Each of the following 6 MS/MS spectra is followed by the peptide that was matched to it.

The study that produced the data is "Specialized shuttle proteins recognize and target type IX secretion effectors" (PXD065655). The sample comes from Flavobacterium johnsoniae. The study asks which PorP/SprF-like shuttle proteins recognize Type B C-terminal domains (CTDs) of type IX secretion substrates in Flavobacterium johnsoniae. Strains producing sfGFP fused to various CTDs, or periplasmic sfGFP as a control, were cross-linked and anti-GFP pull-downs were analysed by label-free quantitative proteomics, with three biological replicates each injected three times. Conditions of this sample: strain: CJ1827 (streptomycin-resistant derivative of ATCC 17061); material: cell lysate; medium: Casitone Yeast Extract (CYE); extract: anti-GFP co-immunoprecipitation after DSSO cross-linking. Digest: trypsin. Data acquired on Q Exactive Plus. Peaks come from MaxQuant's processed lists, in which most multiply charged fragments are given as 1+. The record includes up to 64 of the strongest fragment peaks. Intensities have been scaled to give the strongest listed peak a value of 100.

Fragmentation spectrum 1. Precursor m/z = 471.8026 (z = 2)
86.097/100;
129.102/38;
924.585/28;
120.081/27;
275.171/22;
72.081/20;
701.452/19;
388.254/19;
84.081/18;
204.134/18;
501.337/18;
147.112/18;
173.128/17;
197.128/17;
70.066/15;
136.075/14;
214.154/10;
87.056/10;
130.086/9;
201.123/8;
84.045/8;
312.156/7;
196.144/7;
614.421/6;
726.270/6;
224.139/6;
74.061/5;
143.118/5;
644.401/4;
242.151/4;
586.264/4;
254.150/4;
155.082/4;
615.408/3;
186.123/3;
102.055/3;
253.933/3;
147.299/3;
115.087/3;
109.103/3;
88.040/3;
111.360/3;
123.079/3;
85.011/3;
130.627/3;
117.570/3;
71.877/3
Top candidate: QLSLLLAGK
Reliability: confident, 99%
Elemental formula: C43H79N11O12
Marked peaks: {"immonium L/I": 86.097, "y(1)-H2O": 129.102, "y(3)": 275.171, "y(7)": 701.452, "y(4)": 388.254, "immonium K-NH3": 84.081, "y(2)": 204.134, "y(5)": 501.337, "y(1)": 147.112, "internal LS-CO": 173.128, "a(2)": 214.154, "y(1)-NH3": 130.086, "internal LS": 201.123, "immonium Q-NH3": 84.045, "b(3)-NH3": 312.156, "y(6)": 614.421, "b(2)-H2O": 224.139, "b(2)": 242.151, "y(2)-H2O": 186.123}

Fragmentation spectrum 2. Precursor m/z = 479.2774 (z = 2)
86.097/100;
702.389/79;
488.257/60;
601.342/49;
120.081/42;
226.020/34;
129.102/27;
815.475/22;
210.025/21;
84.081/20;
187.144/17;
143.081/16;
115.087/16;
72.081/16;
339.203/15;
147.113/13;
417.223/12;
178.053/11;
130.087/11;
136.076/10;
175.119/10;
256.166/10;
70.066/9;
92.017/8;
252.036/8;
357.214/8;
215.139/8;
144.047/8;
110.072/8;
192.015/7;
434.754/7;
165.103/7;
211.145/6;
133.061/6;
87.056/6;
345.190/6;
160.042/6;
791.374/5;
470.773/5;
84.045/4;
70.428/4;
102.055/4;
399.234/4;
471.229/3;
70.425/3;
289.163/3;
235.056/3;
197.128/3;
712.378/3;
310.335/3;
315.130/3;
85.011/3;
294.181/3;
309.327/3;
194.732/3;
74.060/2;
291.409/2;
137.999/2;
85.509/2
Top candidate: AALTIAQNR
Reliability: confident, 99%
Elemental formula: C40H72N14O13
Marked peaks: {"immonium L/I": 86.097, "y(6)": 702.389, "y(4)": 488.257, "y(5)": 601.342, "y(7)": 815.475, "internal LT-CO": 187.144, "b(2)": 143.081, "a(2)": 115.087, "b(4)-H2O": 339.203, "y(3)": 417.223, "y(1)": 175.119, "b(3)": 256.166, "b(4)": 357.214, "internal LT": 215.139, "y(8)-H2O++": 434.754, "immonium N": 87.056, "immonium Q-NH3": 84.045, "y(7)-H2O++": 399.234, "y(4)-NH3": 471.229, "y(2)": 289.163, "internal LT-H2O": 197.128, "immonium T": 74.060}

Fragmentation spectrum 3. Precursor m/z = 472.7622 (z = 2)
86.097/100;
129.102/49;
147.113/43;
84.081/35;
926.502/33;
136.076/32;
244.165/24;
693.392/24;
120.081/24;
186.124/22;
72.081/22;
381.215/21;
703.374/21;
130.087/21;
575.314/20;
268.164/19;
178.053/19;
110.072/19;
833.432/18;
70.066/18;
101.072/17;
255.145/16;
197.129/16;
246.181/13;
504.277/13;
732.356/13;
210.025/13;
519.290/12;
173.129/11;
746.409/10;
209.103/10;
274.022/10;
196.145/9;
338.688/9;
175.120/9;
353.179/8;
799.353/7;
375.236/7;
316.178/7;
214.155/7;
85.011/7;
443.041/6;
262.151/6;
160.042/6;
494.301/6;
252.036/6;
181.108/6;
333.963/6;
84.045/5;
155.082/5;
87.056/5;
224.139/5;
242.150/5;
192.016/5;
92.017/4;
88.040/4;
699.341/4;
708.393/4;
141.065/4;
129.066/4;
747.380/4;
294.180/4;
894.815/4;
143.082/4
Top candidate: QLQAEISR
Reliability: confident, 99%
Elemental formula: C39H69N13O14
Marked peaks: {"immonium L/I": 86.097, "y(6)": 703.374, "y(5)": 575.314, "a(1)": 101.072, "y(4)": 504.277, "y(1)": 175.120, "b(3)-NH3": 353.179, "y(3)": 375.236, "a(2)": 214.155, "y(2)": 262.151, "immonium E-H2O": 84.045, "b(2)-H2O": 224.139, "b(2)": 242.150}

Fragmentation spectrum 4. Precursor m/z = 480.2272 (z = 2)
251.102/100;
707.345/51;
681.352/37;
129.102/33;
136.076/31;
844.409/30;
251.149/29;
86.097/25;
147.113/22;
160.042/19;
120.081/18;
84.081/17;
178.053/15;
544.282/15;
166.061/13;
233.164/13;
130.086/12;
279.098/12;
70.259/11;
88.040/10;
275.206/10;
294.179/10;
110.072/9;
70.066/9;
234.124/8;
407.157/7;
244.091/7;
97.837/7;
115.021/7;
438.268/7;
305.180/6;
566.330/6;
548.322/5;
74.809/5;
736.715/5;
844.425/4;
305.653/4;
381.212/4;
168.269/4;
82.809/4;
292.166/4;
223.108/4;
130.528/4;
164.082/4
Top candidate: DYDQYKK
Reliability: confident, 99%
Elemental formula: C43H62N10O15
Marked peaks: {"a(2)": 251.102, "y(5)": 681.352, "y(1)-H2O": 129.102, "immonium Y": 136.076, "y(1)": 147.113, "immonium K-NH3": 84.081, "y(1)-NH3": 130.086, "b(2)": 279.098, "a(1)": 88.040, "y(2)": 275.206, "internal YDQ": 407.157, "y(3)": 438.268, "y(4)": 566.330, "y(4)-H2O": 548.322, "y(6)": 844.425}

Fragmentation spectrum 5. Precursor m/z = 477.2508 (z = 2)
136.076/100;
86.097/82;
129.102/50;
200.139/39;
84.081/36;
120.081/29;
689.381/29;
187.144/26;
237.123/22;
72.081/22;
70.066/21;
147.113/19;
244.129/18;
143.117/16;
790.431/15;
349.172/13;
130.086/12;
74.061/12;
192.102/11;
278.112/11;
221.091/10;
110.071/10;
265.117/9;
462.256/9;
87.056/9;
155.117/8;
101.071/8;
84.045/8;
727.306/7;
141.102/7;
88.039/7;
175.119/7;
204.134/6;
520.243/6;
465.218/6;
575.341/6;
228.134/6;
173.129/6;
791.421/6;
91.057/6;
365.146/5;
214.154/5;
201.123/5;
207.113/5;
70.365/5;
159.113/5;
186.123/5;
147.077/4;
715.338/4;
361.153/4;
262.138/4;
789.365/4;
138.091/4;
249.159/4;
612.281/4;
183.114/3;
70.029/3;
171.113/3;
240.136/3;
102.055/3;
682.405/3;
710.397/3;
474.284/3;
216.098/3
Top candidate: YTNLISDK
Reliability: confident, 99%
Elemental formula: C42H68N10O15
Marked peaks: {"immonium Y": 136.076, "immonium L/I": 86.097, "y(1)-H2O": 129.102, "internal NL-CO": 200.139, "immonium K-NH3": 84.081, "y(6)": 689.381, "a(2)": 237.123, "y(1)": 147.113, "y(2)-H2O": 244.129, "y(7)": 790.431, "y(3)": 349.172, "y(1)-NH3": 130.086, "immonium T": 74.061, "b(2)": 265.117, "y(4)": 462.256, "immonium N": 87.056, "immonium D": 88.039, "y(5)": 575.341, "internal NL": 228.134, "internal IS-CO": 173.129, "internal IS": 201.123, "b(3)-H2O": 361.153, "y(2)": 262.138, "b(7)-H2O": 789.365, "internal IS-H2O": 183.114, "internal TN": 216.098}

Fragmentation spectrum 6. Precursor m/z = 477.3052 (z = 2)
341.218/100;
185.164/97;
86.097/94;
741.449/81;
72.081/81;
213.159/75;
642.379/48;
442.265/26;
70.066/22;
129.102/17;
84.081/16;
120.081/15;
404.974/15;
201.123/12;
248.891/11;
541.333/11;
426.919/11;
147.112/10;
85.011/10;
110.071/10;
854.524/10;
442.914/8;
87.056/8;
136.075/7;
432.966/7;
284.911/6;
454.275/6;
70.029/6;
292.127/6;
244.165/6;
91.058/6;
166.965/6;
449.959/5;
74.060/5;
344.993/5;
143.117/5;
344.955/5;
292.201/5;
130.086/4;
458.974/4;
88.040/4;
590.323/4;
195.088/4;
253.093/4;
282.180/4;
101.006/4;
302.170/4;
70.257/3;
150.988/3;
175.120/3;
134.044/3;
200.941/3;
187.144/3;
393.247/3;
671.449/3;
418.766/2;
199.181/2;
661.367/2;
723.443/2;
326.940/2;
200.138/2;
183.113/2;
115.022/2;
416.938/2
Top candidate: VLVTVTPPK
Reliability: confident, 99%
Elemental formula: C45H80N10O12
Marked peaks: {"y(3)": 341.218, "a(2)": 185.164, "immonium L/I": 86.097, "y(7)": 741.449, "immonium V": 72.081, "b(2)": 213.159, "y(6)": 642.379, "y(4)": 442.265, "immonium P": 70.066, "y(1)-H2O": 129.102, "immonium K-NH3": 84.081, "internal VT": 201.123, "y(5)": 541.333, "y(1)": 147.112, "y(2)": 244.165, "immonium T": 74.060, "y(1)-NH3": 130.086, "internal TVT": 302.170, "y(8)-H2O++": 418.766, "y(7)-H2O": 723.443, "internal VT-H2O": 183.113}